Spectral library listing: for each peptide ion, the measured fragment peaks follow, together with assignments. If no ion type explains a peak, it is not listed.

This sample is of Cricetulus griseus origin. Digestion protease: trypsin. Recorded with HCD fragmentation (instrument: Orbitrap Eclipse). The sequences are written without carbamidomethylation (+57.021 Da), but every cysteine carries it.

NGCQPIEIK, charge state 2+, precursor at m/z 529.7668
129.102|91 y1-H2O
130.086|51 y1-NH3
133.043|41 imm C(cam)
144.077|14 a2
147.112|85 y1
172.071|34 b2
260.196|37 y2
315.077|17 b3-NH3
332.101|28 b3
371.230|16 y3-H2O
599.375|100 y5
709.430|13 y6-H2O
710.409|43 y6-NH3
887.460|19 y7
Probability: 0.99